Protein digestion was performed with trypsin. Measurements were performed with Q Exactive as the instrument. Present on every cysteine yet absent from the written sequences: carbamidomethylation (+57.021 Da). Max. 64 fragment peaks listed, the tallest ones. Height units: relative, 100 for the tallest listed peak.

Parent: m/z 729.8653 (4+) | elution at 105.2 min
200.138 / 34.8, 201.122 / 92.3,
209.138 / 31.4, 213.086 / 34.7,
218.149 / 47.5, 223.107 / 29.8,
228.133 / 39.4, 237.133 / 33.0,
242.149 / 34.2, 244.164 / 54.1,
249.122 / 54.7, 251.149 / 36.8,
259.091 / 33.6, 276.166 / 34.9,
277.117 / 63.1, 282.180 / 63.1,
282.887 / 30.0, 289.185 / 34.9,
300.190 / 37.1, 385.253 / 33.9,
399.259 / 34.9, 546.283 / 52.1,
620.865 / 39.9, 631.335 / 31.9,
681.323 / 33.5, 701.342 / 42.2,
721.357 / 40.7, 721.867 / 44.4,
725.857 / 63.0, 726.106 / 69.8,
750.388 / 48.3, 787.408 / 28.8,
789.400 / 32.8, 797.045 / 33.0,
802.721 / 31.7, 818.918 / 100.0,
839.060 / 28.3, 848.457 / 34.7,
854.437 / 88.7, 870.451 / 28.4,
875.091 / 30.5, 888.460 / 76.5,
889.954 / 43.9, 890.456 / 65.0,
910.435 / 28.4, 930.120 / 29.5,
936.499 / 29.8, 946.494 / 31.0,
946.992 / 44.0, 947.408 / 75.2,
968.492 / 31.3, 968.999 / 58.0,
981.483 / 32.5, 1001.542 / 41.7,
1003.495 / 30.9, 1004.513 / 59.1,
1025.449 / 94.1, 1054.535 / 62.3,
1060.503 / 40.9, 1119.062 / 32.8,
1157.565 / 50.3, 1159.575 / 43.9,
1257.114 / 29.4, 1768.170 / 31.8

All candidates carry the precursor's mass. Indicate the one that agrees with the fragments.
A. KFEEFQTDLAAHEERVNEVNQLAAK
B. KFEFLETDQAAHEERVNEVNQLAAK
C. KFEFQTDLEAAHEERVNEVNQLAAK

Result: A, KFEEFQTDLAAHEERVNEVNQLAAK. Matches (b and y ions) = 16 for A, 10 for B and 11 for C.

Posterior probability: 0.99
Fragment matches:
- y2+, 218.15
- y3+, 289.19
- y13++, 750.39
- y14++, 818.92
- y14+++, 546.28
- y15++, 854.44
- y16++, 889.95
- y17++, 946.49
- y17+++, 631.34
- y19++, 1054.54
- y24+++, 930.12
- b2+, 276.17
- b5+, 681.32
- b7+, 910.44
- b8+, 1025.45
- b21+++, 839.06
- y2-H2O+, 200.14
- y2-NH3+, 201.12
- y16++ 13C, 890.46
- y17++ 13C, 946.99